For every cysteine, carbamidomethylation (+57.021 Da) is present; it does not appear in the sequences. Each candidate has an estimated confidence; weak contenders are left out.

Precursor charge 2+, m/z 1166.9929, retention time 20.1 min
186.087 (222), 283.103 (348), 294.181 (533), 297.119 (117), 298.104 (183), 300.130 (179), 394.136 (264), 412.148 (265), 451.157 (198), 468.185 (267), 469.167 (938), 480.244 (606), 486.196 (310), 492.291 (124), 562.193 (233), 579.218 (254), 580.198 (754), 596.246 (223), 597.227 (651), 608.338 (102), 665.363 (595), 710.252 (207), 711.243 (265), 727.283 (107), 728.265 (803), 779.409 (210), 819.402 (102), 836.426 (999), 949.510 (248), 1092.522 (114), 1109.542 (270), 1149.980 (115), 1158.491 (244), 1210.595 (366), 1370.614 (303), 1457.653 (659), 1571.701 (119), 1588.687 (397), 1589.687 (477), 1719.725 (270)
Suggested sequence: QGENGQMMSCTCLGNGKGEFK (confidence 99%)
Modifications: only the fixed ones; Elemental formula: C92H149N29O34S4; Precursor mass error: +0.3 ppm; Source protein: Fibronectin (FN1, P02751); Observed mass: 2331.971 Da; Stretches of unproven order: Q1-G2, E3-G5, G18-E19, F20-K21
What each peak is: y8 = 836.43; b5-NH3 = 469.17; b7-NH3 = 728.27; y13 = 1457.65; b6-NH3 = 597.23; y4 = 480.24; y6 = 665.36; y2 = 294.18; y14+i = 1589.69; y14 = 1588.69; y11 = 1210.60; b5 = 486.20; y12 = 1370.61; y10 = 1109.54; y15 = 1719.73; b5-H2O = 468.19; b4-NH3 = 412.15; y9 = 949.51; precursor-NH3²⁺ = 1158.49; b6-H2O = 596.25; b2 = 186.09; y7 = 779.41; b3-NH3 = 298.10; int. NGQ = 300.13; b3-H2O = 297.12; y10-NH3 = 1092.52; b7-H2O = 727.28; y5 = 608.34; y8-NH3 = 819.40

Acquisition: Sample from Homo sapiens. The peptides result from digestion with trypsin. Spectra were acquired by HCD fragmentation.